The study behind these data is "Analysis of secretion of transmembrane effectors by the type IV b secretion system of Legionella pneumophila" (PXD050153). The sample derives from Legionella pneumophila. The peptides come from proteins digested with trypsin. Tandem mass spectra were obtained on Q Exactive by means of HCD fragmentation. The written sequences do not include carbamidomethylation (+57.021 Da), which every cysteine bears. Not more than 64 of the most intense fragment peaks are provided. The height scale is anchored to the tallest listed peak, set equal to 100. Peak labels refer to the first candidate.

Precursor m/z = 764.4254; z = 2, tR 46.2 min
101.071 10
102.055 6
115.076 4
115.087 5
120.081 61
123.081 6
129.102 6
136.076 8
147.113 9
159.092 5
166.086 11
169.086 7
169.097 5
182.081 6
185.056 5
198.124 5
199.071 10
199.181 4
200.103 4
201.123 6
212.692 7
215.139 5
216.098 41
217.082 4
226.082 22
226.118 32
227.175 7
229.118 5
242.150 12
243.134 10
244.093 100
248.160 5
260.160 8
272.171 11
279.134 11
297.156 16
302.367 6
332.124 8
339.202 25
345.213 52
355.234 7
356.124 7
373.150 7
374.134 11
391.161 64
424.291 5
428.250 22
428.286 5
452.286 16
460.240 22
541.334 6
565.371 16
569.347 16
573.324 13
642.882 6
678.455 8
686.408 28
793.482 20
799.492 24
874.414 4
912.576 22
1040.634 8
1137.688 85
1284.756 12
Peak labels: [(101.07, "imm Q"), (102.06, "imm E"), (120.08, "imm F"), (129.10, "y1-H2O"), (147.11, "y1"), (198.12, "int(PQ-CO)"), (199.18, "int(LI-CO)"), (201.12, "int(ID-CO)"), (216.10, "a2"), (226.08, "b2-H2O"), (226.12, "int(PQ)"), (227.18, "int(LI)"), (229.12, "int(ID)"), (242.15, "int(QL)"), (244.09, "b2"), (248.16, "y2"), (339.20, "int(PQL)"), (345.21, "y3"), (355.23, "int(QLI)"), (373.15, "b3-H2O"), (374.13, "b3-NH3"), (391.16, "b3"), (452.29, "int(PQLI)"), (460.24, "y4"), (565.37, "int(PQLIL)"), (569.35, "y10 2+"), (573.32, "y5"), (642.88, "y11 2+"), (678.46, "int(PQLILI)"), (686.41, "y6"), (799.49, "y7"), (912.58, "y8"), (1040.63, "y9"), (1137.69, "y10"), (1284.76, "y11")]
First choice: NEFPQLILIDPTK
Probability correct: 0.99
Runners-up: none found
Intensity explained: 77%
Measured neutral mass: 1526.836 Da